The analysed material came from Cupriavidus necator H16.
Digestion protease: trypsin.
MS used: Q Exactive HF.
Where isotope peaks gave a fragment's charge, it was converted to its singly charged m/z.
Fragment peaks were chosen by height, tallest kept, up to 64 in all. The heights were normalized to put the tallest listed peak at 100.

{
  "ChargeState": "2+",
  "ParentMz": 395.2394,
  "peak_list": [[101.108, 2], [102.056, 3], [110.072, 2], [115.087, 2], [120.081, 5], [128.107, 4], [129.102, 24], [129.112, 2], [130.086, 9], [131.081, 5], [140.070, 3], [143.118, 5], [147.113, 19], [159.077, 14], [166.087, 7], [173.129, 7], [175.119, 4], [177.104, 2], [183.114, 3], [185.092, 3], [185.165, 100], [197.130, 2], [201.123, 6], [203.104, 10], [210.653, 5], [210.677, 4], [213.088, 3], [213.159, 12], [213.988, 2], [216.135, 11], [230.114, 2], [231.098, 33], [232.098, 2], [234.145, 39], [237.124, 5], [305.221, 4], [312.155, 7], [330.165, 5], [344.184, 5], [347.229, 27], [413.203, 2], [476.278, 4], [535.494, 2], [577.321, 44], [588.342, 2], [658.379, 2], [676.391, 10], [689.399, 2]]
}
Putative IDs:
- LVTELSK (confident)
Elemental formula: C35H64N8O12
Precursor error: -0.2 ppm
Explained intensity: 80%
Bond coverage: 5 of 6
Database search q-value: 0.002
Organism: Cupriavidus necator
Stretches of unproven order: T3-E4
Assignments: 147.113 y1, 234.145 y2, 347.229 y3, 577.321 y5, 676.391 y6, 213.159 b2, 129.102 y1-H2O, 130.086 y1-NH3, 216.135 y2-H2O, 658.379 y6-H2O, 185.165 a2, 173.129 internal VT-CO, 183.114 internal VT-H2O, 201.123 internal VT, 203.104 internal TE-CO, 213.088 internal TE-H2O, 231.098 internal TE, 312.155 internal VTE-H2O, 330.165 internal VTE, 344.184 internal TEL, 101.108 imm. K, 102.056 imm. E